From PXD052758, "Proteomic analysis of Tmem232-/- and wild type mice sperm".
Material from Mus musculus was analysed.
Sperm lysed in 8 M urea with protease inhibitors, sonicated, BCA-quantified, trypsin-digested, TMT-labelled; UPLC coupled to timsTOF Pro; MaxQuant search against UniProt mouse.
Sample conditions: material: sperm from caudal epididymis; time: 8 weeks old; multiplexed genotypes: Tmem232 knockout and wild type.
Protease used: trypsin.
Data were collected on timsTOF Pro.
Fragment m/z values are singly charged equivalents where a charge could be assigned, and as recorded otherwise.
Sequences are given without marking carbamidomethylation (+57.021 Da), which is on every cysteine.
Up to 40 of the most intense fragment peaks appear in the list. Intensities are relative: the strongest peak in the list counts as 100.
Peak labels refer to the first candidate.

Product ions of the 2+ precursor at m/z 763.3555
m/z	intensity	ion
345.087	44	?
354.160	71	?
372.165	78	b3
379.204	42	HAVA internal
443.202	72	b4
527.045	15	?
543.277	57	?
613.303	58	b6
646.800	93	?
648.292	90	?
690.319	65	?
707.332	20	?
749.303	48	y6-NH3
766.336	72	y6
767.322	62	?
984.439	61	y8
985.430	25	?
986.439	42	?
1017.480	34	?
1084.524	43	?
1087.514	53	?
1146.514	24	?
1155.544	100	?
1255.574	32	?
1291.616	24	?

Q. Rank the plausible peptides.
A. FSHAVAFSDCKEK
Certainty: almost certain

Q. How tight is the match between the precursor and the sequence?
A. Computed m/z 763.3588, giving -4.4 ppm error.

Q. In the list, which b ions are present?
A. b3, b4 and b6.

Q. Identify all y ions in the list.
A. y6 and y8.